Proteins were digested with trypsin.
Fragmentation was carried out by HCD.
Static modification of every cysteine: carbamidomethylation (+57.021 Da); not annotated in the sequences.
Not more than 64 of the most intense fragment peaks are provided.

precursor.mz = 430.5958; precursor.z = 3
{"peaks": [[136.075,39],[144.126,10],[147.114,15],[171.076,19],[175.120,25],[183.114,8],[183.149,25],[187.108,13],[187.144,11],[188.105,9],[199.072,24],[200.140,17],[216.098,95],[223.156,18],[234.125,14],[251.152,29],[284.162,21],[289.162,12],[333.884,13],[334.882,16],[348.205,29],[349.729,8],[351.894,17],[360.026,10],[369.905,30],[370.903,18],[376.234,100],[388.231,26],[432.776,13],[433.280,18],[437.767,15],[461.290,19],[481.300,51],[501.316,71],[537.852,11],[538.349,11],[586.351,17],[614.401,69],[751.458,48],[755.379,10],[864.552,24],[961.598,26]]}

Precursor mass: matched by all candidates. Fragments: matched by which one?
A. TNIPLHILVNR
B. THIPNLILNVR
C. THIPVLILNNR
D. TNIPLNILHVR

Option A. Matching the b and y ions to the spectrum gives 13 for A, 4 for B, 3 for C and 9 for D.

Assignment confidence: 99%
Ions assigned: y1 175.120, a2 188.105, b2-NH3 199.072, b2 216.098, internal LH-CO 223.156, internal LH 251.152, y2 289.162, internal PLH 348.205, y6^2 376.234, y3 388.231, y7^2 432.776, internal IPLH 461.290, y8^2 481.300, y4 501.316, y9^2 537.852, y9^2 isotope 538.349, y10-NH3^2 586.351, y5 614.401, y6 751.458, y7 864.552, y8 961.598